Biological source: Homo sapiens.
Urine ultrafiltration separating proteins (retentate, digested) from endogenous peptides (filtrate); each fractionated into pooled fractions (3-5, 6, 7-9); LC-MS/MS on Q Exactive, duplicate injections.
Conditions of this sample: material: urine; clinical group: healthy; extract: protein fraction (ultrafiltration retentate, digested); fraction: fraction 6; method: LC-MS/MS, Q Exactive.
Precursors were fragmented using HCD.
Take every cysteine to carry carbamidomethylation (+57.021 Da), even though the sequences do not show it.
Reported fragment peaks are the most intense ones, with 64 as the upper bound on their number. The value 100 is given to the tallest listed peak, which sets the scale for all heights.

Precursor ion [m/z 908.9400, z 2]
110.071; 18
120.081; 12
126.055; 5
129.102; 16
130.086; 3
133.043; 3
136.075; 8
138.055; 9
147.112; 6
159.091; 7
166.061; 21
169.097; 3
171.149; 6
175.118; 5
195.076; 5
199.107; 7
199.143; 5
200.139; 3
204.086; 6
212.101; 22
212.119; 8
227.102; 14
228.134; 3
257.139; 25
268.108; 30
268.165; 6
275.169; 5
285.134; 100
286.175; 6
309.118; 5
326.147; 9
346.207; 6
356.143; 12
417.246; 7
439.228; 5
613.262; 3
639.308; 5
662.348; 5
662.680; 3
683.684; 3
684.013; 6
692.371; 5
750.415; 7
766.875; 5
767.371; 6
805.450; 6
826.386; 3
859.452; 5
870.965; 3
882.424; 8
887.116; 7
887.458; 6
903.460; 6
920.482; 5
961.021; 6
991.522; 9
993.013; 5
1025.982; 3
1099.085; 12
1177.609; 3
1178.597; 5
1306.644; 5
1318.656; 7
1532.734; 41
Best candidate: FHPEEWADLFQAAGAK
Estimated probability: 99%
Modifications: none | Calculated monoisotopic mass: 1815.8580 Da | Precursor mass error: +4.1 ppm | Cleavages seen: 11 of 15 | Precursor neutral mass: 1815.865 Da
Peak annotations: imm. H 110.071, imm. F 120.081, y1-H2O 129.102, y1-NH3 130.086, y1 147.112, imm. W 159.091, int PE-CO 199.107, y2-H2O 200.139, int PE 227.102, a2 257.139, y3 275.169, b2 285.134, y4 346.207, int PEE 356.143, y5 417.246, int PEEWA 613.262, y7 692.371, y14++ 766.875, y14++ iso1 767.371, y8 805.450, y15-H2O++ 826.386, y9-NH3 903.460, y9 920.482, y10 991.522, y11 1177.609, y12 1306.644, y14 1532.734